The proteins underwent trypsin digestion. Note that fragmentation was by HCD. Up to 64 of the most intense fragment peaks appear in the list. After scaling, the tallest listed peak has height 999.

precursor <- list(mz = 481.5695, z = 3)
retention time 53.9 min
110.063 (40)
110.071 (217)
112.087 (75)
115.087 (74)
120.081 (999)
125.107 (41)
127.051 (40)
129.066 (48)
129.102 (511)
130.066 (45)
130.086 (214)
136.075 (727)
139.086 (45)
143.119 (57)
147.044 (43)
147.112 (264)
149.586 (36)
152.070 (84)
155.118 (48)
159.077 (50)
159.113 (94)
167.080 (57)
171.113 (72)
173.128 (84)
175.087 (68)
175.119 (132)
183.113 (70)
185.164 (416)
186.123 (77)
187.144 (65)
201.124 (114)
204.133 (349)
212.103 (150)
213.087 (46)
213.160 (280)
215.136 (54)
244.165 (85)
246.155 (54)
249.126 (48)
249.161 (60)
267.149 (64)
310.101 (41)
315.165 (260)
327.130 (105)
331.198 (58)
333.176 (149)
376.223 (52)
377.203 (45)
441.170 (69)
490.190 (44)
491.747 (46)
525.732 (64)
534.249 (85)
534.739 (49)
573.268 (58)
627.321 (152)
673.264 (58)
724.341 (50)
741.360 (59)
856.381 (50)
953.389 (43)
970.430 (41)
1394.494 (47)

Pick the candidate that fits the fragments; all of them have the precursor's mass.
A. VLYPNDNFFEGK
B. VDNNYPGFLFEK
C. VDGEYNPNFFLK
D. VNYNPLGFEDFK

It is A, VLYPNDNFFEGK.

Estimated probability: 0.99
Peak assignments: [(147.112, "y1"), (204.133, "y2"), (333.176, "y3"), (627.321, "y5"), (741.360, "y6"), (856.381, "y7"), (970.430, "y8"), (534.249, "y9++"), (213.160, "b2"), (376.223, "b3"), (129.102, "y1-H2O"), (130.086, "y1-NH3"), (186.123, "y2-H2O"), (315.165, "y3-H2O"), (724.341, "y6-NH3"), (953.389, "y8-NH3"), (525.732, "y9-NH3++"), (185.164, "a2"), (212.103, "PN internal"), (327.130, "PND internal"), (441.170, "PNDN internal"), (490.190, "YPND internal"), (120.081, "Imm-F"), (136.075, "Imm-Y")]